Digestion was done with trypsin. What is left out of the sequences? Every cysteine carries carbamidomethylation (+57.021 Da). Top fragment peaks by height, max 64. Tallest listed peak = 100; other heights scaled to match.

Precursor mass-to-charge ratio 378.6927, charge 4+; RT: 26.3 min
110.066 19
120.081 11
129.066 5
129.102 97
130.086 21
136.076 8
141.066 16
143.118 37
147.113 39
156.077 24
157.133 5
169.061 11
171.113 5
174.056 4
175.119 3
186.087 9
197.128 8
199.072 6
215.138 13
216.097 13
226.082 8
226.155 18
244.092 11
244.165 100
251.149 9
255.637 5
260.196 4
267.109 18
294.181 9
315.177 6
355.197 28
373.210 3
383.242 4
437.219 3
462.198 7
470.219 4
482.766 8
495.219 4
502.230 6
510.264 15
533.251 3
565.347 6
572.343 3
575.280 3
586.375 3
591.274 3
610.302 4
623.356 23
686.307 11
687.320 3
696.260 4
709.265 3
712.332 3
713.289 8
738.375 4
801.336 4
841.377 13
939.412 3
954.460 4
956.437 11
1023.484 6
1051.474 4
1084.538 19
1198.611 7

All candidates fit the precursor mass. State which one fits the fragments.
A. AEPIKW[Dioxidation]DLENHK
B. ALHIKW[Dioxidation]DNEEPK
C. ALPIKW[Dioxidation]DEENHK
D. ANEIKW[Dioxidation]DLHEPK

Which one? D, ANEIKW[Dioxidation]DLHEPK. Count of matched b and y ions: 1 for A, 3 for B, 1 for C and 10 for D.

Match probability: 0.90
Matched peaks: y2 (244.165); y1-18 (129.102); y1 (147.113); y3-18 (355.197); y5 (623.356); y1-17 (130.086); y8 (1084.538); y2-18 (226.155); y4 (510.264); b2-17 (169.061); y7 (956.437); b2 (186.087); int KW[Dioxidation]D (462.198); y4^2 (255.637); y7-17^2 (470.219); y6 (738.375); int DLHE (495.219); y3 (373.210); int IKW[Dioxidation]D (575.280); y7-17 (939.412)